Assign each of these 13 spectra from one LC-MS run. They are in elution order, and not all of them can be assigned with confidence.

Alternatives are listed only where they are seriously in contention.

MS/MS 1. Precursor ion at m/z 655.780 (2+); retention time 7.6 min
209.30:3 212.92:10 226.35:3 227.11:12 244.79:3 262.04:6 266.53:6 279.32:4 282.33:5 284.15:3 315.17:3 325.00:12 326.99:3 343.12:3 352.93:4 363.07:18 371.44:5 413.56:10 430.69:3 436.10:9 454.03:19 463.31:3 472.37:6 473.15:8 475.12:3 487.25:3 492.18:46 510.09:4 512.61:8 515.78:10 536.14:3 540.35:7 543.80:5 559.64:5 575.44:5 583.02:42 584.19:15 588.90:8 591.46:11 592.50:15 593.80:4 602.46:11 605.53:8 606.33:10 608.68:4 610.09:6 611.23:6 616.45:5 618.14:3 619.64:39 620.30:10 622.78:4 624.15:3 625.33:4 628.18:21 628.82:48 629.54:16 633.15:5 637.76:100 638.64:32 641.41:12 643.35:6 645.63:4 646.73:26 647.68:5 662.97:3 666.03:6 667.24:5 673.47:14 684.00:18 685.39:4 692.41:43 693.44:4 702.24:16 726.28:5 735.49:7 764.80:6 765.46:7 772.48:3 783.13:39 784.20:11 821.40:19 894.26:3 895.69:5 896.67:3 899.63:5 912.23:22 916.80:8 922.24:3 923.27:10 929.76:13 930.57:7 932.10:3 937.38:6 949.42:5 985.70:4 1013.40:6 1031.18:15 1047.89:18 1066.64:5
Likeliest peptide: EDGSTETVETDK
Posterior probability: 99%
PTMs: none; Calculated monoisotopic mass: 1309.5521 Da; Intensity explained: 19%; Backbone bonds with an ion: 6 of 11; Source protein: Dihydrolipoyl dehydrogenase (lpdA, A0A4P9CBA1); Residues: 124-135; Neutral mass: 1309.545 Da
Interpreted peaks:
m/z 227.11: b_2-H2O
m/z 262.04: y_2
m/z 284.15: b_3-H2O
m/z 363.07: y_3
m/z 492.18: y_4
m/z 591.46: y_5 or y_11(2+)
m/z 646.73: p-H2O(2+)
m/z 692.41: y_6
m/z 693.44: y_6 iso1
m/z 702.24: b_7-H2O
m/z 821.40: y_7
m/z 1066.64: y_10

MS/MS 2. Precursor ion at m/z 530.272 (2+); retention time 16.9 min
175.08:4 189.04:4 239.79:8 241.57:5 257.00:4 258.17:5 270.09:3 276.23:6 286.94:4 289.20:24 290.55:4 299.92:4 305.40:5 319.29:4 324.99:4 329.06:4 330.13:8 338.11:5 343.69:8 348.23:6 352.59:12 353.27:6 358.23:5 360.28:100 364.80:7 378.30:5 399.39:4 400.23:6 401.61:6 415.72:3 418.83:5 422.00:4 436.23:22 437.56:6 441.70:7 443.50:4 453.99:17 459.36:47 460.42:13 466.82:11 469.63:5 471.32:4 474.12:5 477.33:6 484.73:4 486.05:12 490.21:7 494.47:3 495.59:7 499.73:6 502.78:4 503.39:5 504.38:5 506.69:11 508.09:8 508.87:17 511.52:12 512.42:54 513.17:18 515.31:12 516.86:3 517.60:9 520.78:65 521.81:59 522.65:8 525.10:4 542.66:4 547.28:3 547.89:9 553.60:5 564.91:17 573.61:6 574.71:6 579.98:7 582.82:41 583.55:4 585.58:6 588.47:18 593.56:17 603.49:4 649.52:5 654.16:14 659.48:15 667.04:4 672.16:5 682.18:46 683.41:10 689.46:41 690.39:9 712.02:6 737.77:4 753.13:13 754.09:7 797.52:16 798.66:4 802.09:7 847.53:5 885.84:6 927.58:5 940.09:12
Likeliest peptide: EQITEVANR
Posterior probability: 99%
PTMs: none; Calculated monoisotopic mass: 1058.5356 Da; Intensity explained: 29%; Backbone bonds with an ion: 6 of 8; Source protein: 3-deoxy-7-phosphoheptulonate synthase (aroF, A0A4V1GMA9); Residues: 58-66; Neutral mass: 1058.529 Da
Interpreted peaks:
m/z 258.17: b_2
m/z 289.20: y_2
m/z 353.27: b_3-H2O
m/z 360.28: y_3
m/z 459.36: y_4
m/z 460.42: y_4 iso1
m/z 520.78: p-H2O(2+)
m/z 588.47: y_5
m/z 689.46: y_6
m/z 690.39: y_6 iso1

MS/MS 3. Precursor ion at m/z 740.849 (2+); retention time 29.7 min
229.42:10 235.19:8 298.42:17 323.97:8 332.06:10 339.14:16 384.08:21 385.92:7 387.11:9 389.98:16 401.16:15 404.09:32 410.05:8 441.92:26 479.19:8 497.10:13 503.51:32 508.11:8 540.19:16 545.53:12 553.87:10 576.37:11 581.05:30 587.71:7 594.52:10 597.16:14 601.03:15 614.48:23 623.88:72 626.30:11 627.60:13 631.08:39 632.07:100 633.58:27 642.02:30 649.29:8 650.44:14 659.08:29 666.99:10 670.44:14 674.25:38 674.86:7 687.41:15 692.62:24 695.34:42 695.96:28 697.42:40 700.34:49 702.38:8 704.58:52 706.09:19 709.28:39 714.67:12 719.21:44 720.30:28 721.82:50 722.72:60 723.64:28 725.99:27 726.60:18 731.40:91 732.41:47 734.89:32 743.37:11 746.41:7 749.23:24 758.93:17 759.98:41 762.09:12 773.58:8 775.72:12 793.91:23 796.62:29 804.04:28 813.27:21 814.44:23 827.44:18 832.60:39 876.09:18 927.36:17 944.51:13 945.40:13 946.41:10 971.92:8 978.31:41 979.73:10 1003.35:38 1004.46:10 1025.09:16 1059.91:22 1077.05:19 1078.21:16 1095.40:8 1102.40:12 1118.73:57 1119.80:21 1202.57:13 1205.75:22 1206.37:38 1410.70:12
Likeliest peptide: YAQDGNLSEVEQK
Posterior probability: 99%
PTMs: none; Calculated monoisotopic mass: 1479.6842 Da; Intensity explained: 22%; Backbone bonds with an ion: 8 of 12; Source protein: V-type ATP synthase subunit C (CPZ25_003370, A0A4P9C4P4); Residues: 254-266; Neutral mass: 1479.683 Da
Interpreted peaks:
m/z 235.19: b_2
m/z 387.11: y_3-NH3
m/z 404.09: y_3
m/z 623.88: y_11(2+)
m/z 632.07: y_5 or b_6-NH3
m/z 649.29: b_6
m/z 702.38: y_6-NH3
m/z 719.21: y_6
m/z 731.40: p-H2O(2+)
m/z 762.09: b_7
m/z 946.41: y_8
m/z 978.31: b_9
m/z 1003.35: y_9
m/z 1004.46: y_9 iso1
m/z 1206.37: b_11

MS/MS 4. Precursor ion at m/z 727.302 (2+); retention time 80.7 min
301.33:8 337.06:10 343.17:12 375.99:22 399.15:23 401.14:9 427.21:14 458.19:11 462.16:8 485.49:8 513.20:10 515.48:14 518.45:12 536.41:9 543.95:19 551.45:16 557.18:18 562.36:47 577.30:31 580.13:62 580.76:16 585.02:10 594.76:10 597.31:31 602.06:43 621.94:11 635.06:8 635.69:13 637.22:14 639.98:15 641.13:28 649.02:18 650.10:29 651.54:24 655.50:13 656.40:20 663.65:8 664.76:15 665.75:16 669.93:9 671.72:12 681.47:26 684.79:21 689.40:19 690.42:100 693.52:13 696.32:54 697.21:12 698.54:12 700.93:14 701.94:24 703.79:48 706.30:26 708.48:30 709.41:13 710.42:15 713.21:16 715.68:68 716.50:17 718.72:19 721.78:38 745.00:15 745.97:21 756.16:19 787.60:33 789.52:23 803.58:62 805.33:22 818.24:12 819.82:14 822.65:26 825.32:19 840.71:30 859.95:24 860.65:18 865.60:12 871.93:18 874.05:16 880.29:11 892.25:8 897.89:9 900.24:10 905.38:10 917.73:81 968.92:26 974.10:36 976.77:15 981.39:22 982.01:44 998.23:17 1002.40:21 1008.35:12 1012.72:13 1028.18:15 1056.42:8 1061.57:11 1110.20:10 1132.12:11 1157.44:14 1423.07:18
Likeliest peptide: GDATTDM[+15.9949]DVVEIDG
Posterior probability: 60%
Also possible: anything else (confidence 40%)
Neutral mass: 1452.589 Da
Interpreted peaks:
m/z 708.48: b_7
m/z 709.41: b_7 iso1
m/z 805.33: b_8-H2O
m/z 1008.35: y_9

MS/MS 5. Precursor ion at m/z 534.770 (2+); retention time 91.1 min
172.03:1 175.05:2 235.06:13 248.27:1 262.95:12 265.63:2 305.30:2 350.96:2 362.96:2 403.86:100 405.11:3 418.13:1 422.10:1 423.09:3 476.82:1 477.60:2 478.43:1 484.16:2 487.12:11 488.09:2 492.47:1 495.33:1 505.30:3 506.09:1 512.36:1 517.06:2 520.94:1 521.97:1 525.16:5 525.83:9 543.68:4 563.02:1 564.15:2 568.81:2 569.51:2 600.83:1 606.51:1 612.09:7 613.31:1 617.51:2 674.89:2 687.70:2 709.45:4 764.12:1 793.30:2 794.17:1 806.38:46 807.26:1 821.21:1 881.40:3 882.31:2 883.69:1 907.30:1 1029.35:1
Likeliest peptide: DFPGFSIGTK
Posterior probability: 99%
PTMs: none; Calculated monoisotopic mass: 1067.5288 Da; Intensity explained: 72%; Backbone bonds with an ion: 4 of 9; Source protein: Acyl-CoA dehydrogenase (CPZ25_015210, A0A4P9CAK9); Residues: 189-198; Neutral mass: 1067.525 Da
Interpreted peaks:
m/z 235.06: a_2
m/z 262.95: b_2
m/z 403.86: y_8(2+)
m/z 477.60: y_9(2+)
m/z 487.12: y_5-H2O
m/z 488.09: y_5-H2O iso1
m/z 505.30: y_5
m/z 525.83: p-H2O(2+)
m/z 709.45: y_7
m/z 806.38: y_8
m/z 807.26: y_8 iso1

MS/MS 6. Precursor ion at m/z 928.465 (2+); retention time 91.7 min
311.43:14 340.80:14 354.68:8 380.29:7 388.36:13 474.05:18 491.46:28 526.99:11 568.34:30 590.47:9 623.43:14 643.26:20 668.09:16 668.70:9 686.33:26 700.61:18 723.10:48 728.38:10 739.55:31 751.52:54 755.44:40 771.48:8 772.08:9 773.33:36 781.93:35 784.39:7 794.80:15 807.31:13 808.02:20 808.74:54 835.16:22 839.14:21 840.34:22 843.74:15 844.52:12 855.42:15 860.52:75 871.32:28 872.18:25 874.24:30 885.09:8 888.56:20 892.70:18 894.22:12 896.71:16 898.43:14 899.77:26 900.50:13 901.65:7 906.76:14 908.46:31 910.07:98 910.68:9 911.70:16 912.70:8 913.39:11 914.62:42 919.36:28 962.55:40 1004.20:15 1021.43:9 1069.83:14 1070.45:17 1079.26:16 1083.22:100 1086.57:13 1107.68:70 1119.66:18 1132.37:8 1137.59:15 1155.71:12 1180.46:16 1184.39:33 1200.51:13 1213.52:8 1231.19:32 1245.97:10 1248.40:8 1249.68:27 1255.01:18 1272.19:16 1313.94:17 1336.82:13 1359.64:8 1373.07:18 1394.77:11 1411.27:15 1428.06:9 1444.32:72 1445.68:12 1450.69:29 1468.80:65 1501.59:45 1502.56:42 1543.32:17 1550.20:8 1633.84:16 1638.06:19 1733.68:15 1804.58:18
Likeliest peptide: IGALGPYTGDTAMYGVAAK
Posterior probability: 99%
PTMs: none; Calculated monoisotopic mass: 1854.9186 Da; Intensity explained: 29%; Backbone bonds with an ion: 8 of 18; Source protein: Amino acid-binding protein (CPZ25_019040, A0A4P9CEZ6); Residues: 38-56; Neutral mass: 1854.915 Da
Interpreted peaks:
m/z 388.36: y_4
m/z 723.10: y_14(2+)
m/z 739.55: y_7
m/z 751.52: y_15(2+)
m/z 755.44: b_8-H2O
m/z 773.33: b_8
m/z 808.02: y_16(2+)
m/z 919.36: p-H2O(2+)
m/z 1083.22: y_11
m/z 1184.39: y_12
m/z 1248.40: b_13
m/z 1444.32: y_14
m/z 1450.69: b_15-H2O
m/z 1468.80: b_15
m/z 1501.59: y_15
m/z 1502.56: y_15 iso1

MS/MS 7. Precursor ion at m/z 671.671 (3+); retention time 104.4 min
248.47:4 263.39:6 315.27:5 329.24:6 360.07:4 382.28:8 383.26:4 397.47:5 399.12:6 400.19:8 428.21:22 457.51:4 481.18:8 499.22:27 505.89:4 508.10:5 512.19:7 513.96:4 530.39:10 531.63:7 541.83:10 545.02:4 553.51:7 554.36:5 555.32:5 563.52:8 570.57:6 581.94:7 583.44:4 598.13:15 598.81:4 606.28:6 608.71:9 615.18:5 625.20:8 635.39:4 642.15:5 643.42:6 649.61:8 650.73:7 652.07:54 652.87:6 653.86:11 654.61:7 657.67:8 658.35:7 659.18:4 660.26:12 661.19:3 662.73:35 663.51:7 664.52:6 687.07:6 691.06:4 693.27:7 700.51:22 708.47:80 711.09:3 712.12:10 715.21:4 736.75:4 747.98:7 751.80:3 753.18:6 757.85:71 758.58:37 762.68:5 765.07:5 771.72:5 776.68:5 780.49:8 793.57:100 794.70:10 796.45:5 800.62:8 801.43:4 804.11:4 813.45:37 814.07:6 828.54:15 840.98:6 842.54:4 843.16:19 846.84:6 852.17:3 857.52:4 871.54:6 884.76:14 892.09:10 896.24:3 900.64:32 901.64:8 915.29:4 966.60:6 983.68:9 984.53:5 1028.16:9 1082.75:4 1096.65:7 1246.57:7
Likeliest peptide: GGVDVAVIPDEMVAAERER
Posterior probability: 90%
PTMs: none; Calculated monoisotopic mass: 2011.9997 Da; Intensity explained: 45%; Backbone bonds with an ion: 7 of 18; Source protein: Class II aldolase/adducin family protein (CPZ25_015175, A0A4P9CCZ1); Residues: 190-208; Neutral mass: 2011.991 Da
Interpreted peaks:
m/z 329.24: b_4
m/z 400.19: a_5
m/z 428.21: b_5
m/z 499.22: b_6
m/z 598.13: b_7
m/z 652.07: y_11(2+)
m/z 660.26: y_5
m/z 661.19: y_5 iso1
m/z 708.47: y_12(2+)
m/z 757.85: y_13(2+)
m/z 793.57: y_14(2+)
m/z 813.45: y_7-NH3
m/z 843.16: y_15(2+)
m/z 900.64: y_16(2+)

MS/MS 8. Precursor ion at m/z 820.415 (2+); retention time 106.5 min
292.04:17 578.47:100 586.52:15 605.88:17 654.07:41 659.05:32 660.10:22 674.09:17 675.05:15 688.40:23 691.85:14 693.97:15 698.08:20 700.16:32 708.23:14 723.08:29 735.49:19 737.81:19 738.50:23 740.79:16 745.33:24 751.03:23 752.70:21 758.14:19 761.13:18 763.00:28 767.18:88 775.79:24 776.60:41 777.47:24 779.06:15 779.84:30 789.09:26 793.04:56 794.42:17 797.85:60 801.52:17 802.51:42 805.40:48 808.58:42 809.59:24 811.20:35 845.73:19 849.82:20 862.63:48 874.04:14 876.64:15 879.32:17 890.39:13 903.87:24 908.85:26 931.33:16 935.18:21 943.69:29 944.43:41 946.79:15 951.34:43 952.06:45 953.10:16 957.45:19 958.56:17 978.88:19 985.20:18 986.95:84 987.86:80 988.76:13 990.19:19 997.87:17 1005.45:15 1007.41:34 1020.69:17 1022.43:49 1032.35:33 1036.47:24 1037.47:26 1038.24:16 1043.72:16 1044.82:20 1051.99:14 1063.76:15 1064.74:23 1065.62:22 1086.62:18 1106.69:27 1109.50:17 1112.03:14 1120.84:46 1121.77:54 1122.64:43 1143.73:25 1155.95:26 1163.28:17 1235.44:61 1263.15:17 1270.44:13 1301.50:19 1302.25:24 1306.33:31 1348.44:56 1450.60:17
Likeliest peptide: YQLLDMDTETVLAK
Posterior probability: 90%
PTMs: none; Calculated monoisotopic mass: 1638.8175 Da; Intensity explained: 9%; Backbone bonds with an ion: 5 of 13; Source protein: Acetate kinase (ackA, A0A4P9CFG8); Residues: 15-28; Neutral mass: 1638.815 Da
Interpreted peaks:
m/z 292.04: b_2
m/z 761.13: y_7
m/z 811.20: p-H2O(2+)
m/z 879.32: b_7
m/z 1007.41: y_9
m/z 1109.50: b_9
m/z 1235.44: y_11
m/z 1348.44: y_12

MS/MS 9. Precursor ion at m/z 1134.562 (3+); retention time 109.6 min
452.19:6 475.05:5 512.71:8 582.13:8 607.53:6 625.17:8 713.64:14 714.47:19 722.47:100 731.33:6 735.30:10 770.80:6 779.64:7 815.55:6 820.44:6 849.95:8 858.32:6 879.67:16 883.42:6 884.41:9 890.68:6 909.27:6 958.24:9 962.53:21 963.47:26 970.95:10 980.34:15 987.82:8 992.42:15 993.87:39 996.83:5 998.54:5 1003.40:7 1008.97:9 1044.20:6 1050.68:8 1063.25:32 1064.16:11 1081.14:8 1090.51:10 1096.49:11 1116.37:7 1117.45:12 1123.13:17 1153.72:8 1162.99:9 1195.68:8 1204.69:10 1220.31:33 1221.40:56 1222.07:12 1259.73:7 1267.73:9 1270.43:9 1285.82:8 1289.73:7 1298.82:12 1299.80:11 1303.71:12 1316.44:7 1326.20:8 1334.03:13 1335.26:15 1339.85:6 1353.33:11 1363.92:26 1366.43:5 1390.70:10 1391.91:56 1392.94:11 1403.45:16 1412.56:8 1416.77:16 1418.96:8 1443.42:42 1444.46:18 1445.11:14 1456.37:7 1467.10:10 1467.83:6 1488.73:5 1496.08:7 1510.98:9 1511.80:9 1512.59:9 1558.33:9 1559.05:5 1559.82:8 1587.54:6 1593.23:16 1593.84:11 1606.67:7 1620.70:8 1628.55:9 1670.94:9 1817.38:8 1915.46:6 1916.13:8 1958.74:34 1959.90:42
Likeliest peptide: SQFEKGEGVPMLIAVEQDPSGNTHDIGLAYAK
Posterior probability: 99%
PTMs: none; Calculated monoisotopic mass: 3400.6609 Da; Intensity explained: 47%; Backbone bonds with an ion: 17 of 31; Source protein: Ketol-acid reductoisomerase (NADP(+)) (ilvC, A0A4P9C686); Residues: 139-170; Neutral mass: 3400.664 Da
Interpreted peaks:
m/z 452.19: y_4
m/z 475.05: b_4-NH3
m/z 722.47: y_14(2+)
m/z 735.30: y_7
m/z 858.32: b_16(2+)
m/z 909.27: y_26(3+)
m/z 958.24: y_18(2+)
m/z 962.53: b_9
m/z 970.95: y_28(3+) or b_18-H2O(2+)
m/z 980.34: b_18(2+)
m/z 993.87: y_19(2+)
m/z 1063.25: y_30(3+) or b_20-H2O(2+)
m/z 1162.99: y_22-H2O(2+)
m/z 1220.31: y_23(2+)
m/z 1259.73: y_12
m/z 1267.73: b_24-H2O(2+)
m/z 1270.43: y_24(2+)
m/z 1289.73: y_25-H2O(2+)
m/z 1298.82: y_25(2+)
m/z 1303.71: b_12
m/z 1334.03: b_25(2+)
m/z 1390.70: b_26(2+)
m/z 1391.91: y_27(2+)
m/z 1416.77: b_13
m/z 1418.96: b_27(2+)
m/z 1443.42: y_14
m/z 1444.46: y_14 iso1
m/z 1593.84: y_30(2+)
m/z 1628.55: b_31(2+)
m/z 1958.74: b_18
m/z 1959.90: b_18 iso1

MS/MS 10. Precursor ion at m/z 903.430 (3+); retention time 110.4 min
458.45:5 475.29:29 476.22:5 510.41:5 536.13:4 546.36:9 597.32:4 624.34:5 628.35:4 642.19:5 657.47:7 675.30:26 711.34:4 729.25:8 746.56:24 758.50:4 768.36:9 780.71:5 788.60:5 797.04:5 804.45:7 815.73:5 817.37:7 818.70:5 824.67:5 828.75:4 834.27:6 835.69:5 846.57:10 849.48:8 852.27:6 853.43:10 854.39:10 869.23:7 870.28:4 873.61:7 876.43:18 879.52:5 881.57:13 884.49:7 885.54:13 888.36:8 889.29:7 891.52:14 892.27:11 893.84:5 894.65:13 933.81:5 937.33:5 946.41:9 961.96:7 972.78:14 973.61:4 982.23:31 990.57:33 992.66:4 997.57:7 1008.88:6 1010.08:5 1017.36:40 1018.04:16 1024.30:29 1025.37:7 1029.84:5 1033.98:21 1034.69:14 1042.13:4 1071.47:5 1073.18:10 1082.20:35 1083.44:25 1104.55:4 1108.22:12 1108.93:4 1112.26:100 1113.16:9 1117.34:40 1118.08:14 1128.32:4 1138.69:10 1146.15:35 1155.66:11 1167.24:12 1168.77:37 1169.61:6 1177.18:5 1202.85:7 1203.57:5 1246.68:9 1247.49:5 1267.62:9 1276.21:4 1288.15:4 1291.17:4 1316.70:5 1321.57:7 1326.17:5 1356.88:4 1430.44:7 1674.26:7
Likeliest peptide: ESGVLGVSGVSSDFRDVEAAAEAGNER
Posterior probability: 99%
PTMs: none; Calculated monoisotopic mass: 2707.2685 Da; Intensity explained: 52%; Backbone bonds with an ion: 18 of 26; Source protein: Acetate kinase (ackA, A0A4P9CFG8); Residues: 270-296; Neutral mass: 2707.268 Da
Interpreted peaks:
m/z 475.29: y_4
m/z 476.22: y_4 iso1
m/z 546.36: y_5
m/z 675.30: y_6
m/z 746.56: y_7
m/z 768.36: b_9-H2O or y_14(2+)
m/z 797.04: b_16(2+)
m/z 817.37: y_8
m/z 846.57: b_17(2+)
m/z 885.54: b_10
m/z 888.36: y_9
m/z 946.41: b_19(2+)
m/z 961.96: y_18(2+)
m/z 972.78: b_11 or b_20-H2O(2+)
m/z 982.23: b_20(2+)
m/z 990.57: y_19(2+)
m/z 1017.36: y_10 or b_21(2+)
m/z 1033.98: y_20(2+)
m/z 1073.18: b_22-H2O(2+)
m/z 1082.20: b_22(2+)
m/z 1112.26: y_22(2+)
m/z 1117.34: b_23(2+)
m/z 1146.15: b_24(2+)
m/z 1168.77: y_23(2+)
m/z 1246.68: y_25(2+)
m/z 1267.62: b_26(2+)
m/z 1321.57: b_14

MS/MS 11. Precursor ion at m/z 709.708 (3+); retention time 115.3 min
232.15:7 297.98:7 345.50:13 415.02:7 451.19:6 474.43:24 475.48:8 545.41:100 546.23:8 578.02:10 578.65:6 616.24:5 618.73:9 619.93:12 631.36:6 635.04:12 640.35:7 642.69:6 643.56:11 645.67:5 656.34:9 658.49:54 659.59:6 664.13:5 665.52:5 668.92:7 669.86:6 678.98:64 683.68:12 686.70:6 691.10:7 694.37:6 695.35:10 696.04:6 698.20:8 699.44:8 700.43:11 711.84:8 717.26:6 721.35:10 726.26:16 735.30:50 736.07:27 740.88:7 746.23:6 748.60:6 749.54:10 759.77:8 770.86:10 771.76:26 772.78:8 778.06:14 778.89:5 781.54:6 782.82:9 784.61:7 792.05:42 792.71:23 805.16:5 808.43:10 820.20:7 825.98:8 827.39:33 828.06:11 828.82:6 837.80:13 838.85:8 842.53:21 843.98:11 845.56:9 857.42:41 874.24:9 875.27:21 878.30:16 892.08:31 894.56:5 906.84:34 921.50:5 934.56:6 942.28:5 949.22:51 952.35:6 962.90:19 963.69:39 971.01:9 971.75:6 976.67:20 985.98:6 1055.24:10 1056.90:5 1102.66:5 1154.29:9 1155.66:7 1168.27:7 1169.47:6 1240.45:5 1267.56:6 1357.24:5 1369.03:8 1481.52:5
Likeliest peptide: TTIVSEKHEMEALLAELGR
Posterior probability: 99%
PTMs: none; Calculated monoisotopic mass: 2126.1042 Da; Intensity explained: 45%; Backbone bonds with an ion: 13 of 18; Source protein: Uncharacterized protein (CPZ25_005900, A0A2A5T8K4); Residues: 33-51; Neutral mass: 2126.102 Da
Interpreted peaks:
m/z 232.15: y_2
m/z 345.50: y_3
m/z 474.43: y_4
m/z 475.48: y_4 iso1
m/z 545.41: y_5
m/z 546.23: y_5 iso1
m/z 631.36: b_6
m/z 643.56: b_11(2+)
m/z 658.49: y_6
m/z 659.59: y_6 iso1
m/z 678.98: b_12(2+)
m/z 735.30: b_13(2+)
m/z 759.77: b_7
m/z 771.76: y_7
m/z 772.78: y_7 iso1
m/z 792.05: b_14(2+)
m/z 827.39: b_15(2+)
m/z 842.53: y_8
m/z 857.42: y_15(2+)
m/z 892.08: b_16(2+)
m/z 906.84: y_16(2+)
m/z 971.75: y_9
m/z 1102.66: y_10

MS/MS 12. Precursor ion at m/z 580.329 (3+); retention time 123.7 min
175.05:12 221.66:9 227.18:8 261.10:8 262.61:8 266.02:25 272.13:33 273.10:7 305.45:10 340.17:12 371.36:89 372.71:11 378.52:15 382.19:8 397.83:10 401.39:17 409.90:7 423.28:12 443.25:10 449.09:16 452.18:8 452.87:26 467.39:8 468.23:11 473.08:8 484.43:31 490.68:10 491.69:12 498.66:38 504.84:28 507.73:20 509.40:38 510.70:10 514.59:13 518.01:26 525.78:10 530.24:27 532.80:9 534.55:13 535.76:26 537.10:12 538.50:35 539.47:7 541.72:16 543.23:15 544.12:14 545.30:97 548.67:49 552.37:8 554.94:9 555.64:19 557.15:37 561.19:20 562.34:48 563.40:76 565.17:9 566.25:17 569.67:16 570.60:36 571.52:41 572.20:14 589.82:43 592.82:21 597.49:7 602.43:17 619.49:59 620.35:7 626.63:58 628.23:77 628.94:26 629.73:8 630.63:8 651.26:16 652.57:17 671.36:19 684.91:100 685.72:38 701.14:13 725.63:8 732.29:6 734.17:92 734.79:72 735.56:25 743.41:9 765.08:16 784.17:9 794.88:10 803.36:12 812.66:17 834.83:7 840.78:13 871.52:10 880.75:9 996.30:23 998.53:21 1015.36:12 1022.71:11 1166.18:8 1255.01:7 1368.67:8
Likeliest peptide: SGAIDVAVVDSVAALVPR
Posterior probability: 99%
PTMs: none; Calculated monoisotopic mass: 1737.9625 Da; Intensity explained: 36%; Backbone bonds with an ion: 9 of 17; Source protein: Protein RecA (recA, A0A4P9C4Q8); Residues: 150-167; Neutral mass: 1737.965 Da
Interpreted peaks:
m/z 175.05: y_1
m/z 272.13: y_2
m/z 371.36: y_3
m/z 467.39: y_4-NH3
m/z 484.43: y_4
m/z 507.73: b_11(2+)
m/z 543.23: b_6
m/z 548.67: b_12-H2O(2+)
m/z 555.64: y_5
m/z 557.15: b_12(2+)
m/z 563.40: y_11(2+)
m/z 592.82: b_13(2+)
m/z 619.49: b_14-H2O(2+)
m/z 626.63: y_6
m/z 628.23: b_14(2+)
m/z 684.91: b_15(2+)
m/z 725.63: y_7
m/z 734.79: b_16(2+)
m/z 812.66: y_8 or b_9
m/z 1368.67: b_15

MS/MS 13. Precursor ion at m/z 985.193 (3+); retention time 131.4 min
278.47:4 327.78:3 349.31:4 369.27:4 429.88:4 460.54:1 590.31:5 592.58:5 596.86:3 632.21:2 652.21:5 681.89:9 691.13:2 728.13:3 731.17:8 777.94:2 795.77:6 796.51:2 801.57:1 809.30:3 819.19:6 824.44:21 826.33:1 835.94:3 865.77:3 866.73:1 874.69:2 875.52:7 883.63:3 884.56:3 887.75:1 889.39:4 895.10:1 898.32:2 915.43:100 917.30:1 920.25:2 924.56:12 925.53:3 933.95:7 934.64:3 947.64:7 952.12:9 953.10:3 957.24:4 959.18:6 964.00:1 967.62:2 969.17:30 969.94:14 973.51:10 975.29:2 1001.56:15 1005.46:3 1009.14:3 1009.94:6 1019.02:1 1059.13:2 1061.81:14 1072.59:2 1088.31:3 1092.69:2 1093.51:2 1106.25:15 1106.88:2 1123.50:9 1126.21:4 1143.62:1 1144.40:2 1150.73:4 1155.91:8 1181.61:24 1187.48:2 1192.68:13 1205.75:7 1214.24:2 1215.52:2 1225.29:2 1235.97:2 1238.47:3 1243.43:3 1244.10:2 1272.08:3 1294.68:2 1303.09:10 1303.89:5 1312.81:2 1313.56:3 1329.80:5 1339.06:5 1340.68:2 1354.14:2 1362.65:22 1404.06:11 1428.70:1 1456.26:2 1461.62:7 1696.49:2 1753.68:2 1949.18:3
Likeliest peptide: VPVPTGSLTQLVAVVEGTVTADQVNEAMK
Posterior probability: 99%
PTMs: none; Calculated monoisotopic mass: 2952.5478 Da; Intensity explained: 50%; Backbone bonds with an ion: 13 of 28; Source protein: Glyceraldehyde-3-phosphate dehydrogenase (gap, A0A4P9CD46); Residues: 237-265; Neutral mass: 2952.557 Da
Interpreted peaks:
m/z 681.89: b_14(2+)
m/z 731.17: b_15(2+)
m/z 795.77: b_16(2+)
m/z 819.19: y_7
m/z 824.44: b_17(2+)
m/z 915.43: b_19-H2O(2+)
m/z 924.56: b_19(2+)
m/z 1001.56: b_21-H2O(2+)
m/z 1005.46: y_9
m/z 1088.31: y_10-H2O
m/z 1093.51: b_11
m/z 1106.25: y_10
m/z 1123.50: b_23-H2O(2+) or b_23-NH3(2+)
m/z 1181.61: b_24(2+)
m/z 1192.68: b_12
m/z 1238.47: b_25(2+)
m/z 1272.08: y_25-H2O(2+)
m/z 1303.09: b_26(2+)
m/z 1362.65: b_14
m/z 1404.06: b_28(2+)
m/z 1461.62: b_15

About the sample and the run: Sampled organism(s): Eubacterium maltosivorans. Sample conditions: material: cells; time: late exponential phase. The proteins had been digested by trypsin. Spectra were acquired by CID fragmentation; the instrument was LTQ Orbitrap. Fragment masses are of low resolution, good to about 0.5 m/z.